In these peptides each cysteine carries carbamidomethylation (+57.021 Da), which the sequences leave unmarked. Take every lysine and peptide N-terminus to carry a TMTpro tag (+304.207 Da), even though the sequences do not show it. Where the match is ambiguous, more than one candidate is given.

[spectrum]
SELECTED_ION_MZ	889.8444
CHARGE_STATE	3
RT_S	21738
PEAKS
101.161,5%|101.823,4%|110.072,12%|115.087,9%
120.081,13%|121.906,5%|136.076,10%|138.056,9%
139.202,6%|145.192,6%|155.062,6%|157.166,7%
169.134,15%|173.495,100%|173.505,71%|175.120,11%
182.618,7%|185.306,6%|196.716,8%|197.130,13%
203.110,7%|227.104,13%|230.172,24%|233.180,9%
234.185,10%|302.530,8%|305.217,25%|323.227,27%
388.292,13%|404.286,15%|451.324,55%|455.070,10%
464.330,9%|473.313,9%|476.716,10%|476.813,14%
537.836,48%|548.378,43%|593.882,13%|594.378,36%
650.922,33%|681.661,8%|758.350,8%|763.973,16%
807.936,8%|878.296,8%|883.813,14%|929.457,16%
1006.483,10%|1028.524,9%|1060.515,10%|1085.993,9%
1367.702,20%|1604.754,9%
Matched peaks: 451.324 = y1 +K, 929.457 = y5, 1028.524 = y6 +V, 1367.702 = y9 +PEL, 473.313 = b3²⁺ +KAH, 537.836 = b4²⁺ +E, 594.378 = b5²⁺ +I, 650.922 = b6²⁺ +L, 763.973 = b8²⁺ +PE, 110.072 = immonium H, 305.217 = tag ion
Potential peptides:
1. KAHEILPELVCCSAK [99%]
Modified residues: only the fixed ones
Molecular formula: C99[13C]21H202N24[15N]6O32S2
Precursor error: +1.7 ppm

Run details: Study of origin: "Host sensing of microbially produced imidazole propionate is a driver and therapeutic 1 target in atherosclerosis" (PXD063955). The sample was prepared from Mus musculus. enzyme=trypsin. Measured on Orbitrap Fusion (HCD).